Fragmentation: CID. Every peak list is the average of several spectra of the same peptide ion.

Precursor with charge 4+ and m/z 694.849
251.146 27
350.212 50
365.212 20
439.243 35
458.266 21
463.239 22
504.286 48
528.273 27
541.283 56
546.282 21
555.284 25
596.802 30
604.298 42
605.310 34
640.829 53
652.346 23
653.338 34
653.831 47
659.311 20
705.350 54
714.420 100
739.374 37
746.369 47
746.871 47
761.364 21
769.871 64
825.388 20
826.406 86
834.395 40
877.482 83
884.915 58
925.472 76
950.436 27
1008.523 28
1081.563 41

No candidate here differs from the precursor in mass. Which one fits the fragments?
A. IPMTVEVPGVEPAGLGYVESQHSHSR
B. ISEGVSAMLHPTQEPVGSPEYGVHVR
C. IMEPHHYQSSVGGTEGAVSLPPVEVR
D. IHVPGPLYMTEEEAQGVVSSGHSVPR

D; IHVPGPLYMTEEEAQGVVSSGHSVPR. Matching b and y ions: 0 for A, 0 for B, 0 for C and 23 for D.

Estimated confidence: 0.99
Identified fragments:
b(2) 251.146
b(3) 350.212
internal-PGPL 365.212
b(8)++ 439.243
y(4) 458.266
y(9)++ 463.239
b(5) 504.286
internal-PGPLY 528.273
y(11)++ 541.283
b(10)-H2O++ 546.282
b(10)++ 555.284
y(12)-NH3++ 596.802
y(12)++ 605.310
y(13)++ 640.829
y(6) 652.346
internal-PGPLYM 659.311
y(14)++ 705.350
b(7) 714.420
y(7) 739.374
y(15)-NH3++ 761.364
y(15)++ 769.871
y(16)-H2O++ 825.388
y(8) 826.406
y(16)++ 834.395
b(8) 877.482
y(17)++ 884.915
y(9) 925.472
y(18)++ 950.436
b(9) 1008.523
y(11) 1081.563